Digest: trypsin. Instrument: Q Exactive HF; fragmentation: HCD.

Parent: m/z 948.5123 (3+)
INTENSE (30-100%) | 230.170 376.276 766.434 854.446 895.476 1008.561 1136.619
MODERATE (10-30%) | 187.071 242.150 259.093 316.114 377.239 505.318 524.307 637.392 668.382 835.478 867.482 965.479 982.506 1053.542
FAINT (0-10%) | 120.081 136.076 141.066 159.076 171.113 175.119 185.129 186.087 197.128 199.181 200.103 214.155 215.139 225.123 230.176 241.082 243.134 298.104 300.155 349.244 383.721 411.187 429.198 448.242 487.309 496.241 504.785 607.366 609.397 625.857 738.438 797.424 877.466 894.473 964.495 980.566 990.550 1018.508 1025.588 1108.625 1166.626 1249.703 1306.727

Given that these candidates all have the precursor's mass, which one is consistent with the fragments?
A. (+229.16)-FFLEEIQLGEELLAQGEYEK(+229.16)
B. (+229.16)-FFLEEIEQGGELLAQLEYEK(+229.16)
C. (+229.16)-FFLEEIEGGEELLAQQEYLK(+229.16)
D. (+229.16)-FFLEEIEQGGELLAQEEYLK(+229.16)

A
The counts of b and y ions that match are 17 for A, 10 for B, 8 for C and 8 for D.

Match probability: 0.99
Identified fragments: 120.081 is immonium F | 136.076 is immonium Y | 159.076 is GE-CO internal | 171.113 is LG internal | 185.129 is LA internal | 186.087 is QG internal | 187.071 is GE internal | 200.103 is AQ internal | 214.155 is IQ-CO internal | 215.139 is LE-CO internal | 225.123 is LE-H2O internal | 230.170 is tag ion | 241.082 is EE-H2O internal | 242.150 is IQ internal | 243.134 is LE internal | 259.093 is EE internal | 298.104 is GEE-H2O internal | 300.155 is LGE internal | 316.114 is GEE internal | 349.244 is a1 | 376.276 is y1 | 377.239 is b1 | 429.198 is LGEE internal | 487.309 is y2-H2O | 505.318 is y2 | 524.307 is b2 | 609.397 is a3 | 637.392 is b3 | 668.382 is y3 | 738.438 is a4 | 766.434 is b4 | 797.424 is y4 | 854.446 is y5 | 867.482 is a5 | 877.466 is b5-H2O | 895.476 is b5 | 964.495 is y6-H2O | 965.479 is y6-NH3 | 980.566 is a6 | 982.506 is y6 | 990.550 is b6-H2O | 1008.561 is b6 | 1053.542 is y7 | 1108.625 is a7 | 1136.619 is b7 | 1166.626 is y8 | 1249.703 is b8 | 1306.727 is b9